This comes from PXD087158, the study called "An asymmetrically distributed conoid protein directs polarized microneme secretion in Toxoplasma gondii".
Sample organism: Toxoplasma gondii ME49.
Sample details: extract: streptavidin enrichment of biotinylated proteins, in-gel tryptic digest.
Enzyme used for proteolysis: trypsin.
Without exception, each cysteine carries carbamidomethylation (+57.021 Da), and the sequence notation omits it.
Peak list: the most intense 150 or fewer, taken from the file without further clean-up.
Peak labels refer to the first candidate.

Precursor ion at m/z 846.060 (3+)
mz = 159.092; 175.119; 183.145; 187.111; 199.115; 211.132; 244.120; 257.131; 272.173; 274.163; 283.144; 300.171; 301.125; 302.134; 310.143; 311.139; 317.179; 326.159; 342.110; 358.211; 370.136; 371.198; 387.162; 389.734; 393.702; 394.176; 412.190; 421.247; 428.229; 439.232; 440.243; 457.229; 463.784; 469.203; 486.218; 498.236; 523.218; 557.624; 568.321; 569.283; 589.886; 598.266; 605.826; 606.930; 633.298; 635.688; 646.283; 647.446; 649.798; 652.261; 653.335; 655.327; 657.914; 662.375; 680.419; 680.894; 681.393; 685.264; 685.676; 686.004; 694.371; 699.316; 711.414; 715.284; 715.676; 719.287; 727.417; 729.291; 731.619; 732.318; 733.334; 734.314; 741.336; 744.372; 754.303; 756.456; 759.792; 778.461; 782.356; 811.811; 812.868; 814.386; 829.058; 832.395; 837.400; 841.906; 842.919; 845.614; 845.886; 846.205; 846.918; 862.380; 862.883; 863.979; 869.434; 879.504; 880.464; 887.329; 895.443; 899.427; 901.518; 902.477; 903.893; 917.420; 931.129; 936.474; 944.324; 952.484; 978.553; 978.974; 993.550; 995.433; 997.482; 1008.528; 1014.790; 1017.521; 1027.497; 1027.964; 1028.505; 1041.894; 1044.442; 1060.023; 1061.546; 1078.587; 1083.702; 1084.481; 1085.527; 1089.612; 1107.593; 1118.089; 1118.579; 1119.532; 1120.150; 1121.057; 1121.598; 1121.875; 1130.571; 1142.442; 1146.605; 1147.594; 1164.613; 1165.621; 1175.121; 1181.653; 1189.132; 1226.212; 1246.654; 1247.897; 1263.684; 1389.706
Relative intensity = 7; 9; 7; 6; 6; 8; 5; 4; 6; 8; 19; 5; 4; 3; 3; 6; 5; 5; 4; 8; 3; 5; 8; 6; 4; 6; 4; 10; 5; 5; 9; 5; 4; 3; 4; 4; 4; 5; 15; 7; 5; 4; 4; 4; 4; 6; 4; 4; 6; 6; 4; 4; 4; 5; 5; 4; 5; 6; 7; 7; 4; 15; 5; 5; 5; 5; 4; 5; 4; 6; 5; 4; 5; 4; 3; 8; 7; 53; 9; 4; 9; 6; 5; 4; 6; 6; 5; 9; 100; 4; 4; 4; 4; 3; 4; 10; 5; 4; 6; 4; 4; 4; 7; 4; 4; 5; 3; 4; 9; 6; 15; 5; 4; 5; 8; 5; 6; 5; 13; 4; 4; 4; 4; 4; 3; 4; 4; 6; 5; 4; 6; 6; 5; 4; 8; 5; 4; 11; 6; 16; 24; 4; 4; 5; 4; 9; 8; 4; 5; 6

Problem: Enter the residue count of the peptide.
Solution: It has 21 residues.

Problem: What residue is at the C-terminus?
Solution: Arginine [R].

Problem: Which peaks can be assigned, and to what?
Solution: 778.46 -> y_6, 1164.61 -> y_10, 283.14 -> a_2, 1147.59 -> y_10-NH3, 568.32 -> y_4, 993.55 -> y_8, 1142.44 -> b_9, 879.50 -> y_7, 175.12 -> y_1, 1246.65 -> y_11-NH3, 211.13 -> y_3^2, 387.16 -> int(GNNT), 358.21 -> int(PIF), 159.09 -> W immonium, 1146.61 -> y_10-H2O, 389.73 -> y_6^2, 311.14 -> b_2, 652.26 -> b_5-H2O, 394.18 -> b_3-H2O, 1263.68 -> y_11, 1107.59 -> y_9, 1165.62 -> y_10 13C, 523.22 -> b_4-H2O, 412.19 -> b_3

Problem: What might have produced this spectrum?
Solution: FYTEEGNWDMVGNNTPIFFVR, secure

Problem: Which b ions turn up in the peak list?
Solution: b2, b3 and b9.